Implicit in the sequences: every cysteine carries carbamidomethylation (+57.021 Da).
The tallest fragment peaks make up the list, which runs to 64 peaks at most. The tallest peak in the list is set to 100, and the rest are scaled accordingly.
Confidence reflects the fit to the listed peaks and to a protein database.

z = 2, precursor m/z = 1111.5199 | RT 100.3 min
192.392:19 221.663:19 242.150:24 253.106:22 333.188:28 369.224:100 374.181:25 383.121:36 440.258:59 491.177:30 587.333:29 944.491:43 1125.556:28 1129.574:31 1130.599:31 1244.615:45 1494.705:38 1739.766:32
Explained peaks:
b_2: 242.150
y_3: 369.224
y_4: 440.258
y_5: 587.333
y_10: 944.491
y_13: 1129.574
y_14: 1244.615
y_16: 1494.705
What it could be:
1) QLLEDESYDGGAGAASAFAPPR	very likely, 90%
Modifications: none; Chemical formula: C96H144N26O35; Monoisotopic mass: 2221.0287 Da; Explained intensity: 58%; Bonds covered: 8 of 21; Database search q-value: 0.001; From protein: Progesterone receptor (PGR, P06401); Organism: Homo sapiens; Observed mass: 2221.025 Da; Order not fixed by the main ion series: Q1-L2, L3-E6, S7-Y8, G10-A12, G13-A17, P20-R22

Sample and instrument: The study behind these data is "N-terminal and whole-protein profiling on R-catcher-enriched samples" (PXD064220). Sample species: Homo sapiens. Experimental condition: material: cell line lysate, R-catcher-enriched proteins; treatment: R-catcher pull-down (N-terminal arginylation binder); extract: whole-protein tryptic digest, high-pH RPLC fractionated; fraction: high-pH fraction 08. Proteins were proteolysed with trypsin. Tandem mass spectra were obtained on Q Exactive by means of HCD fragmentation.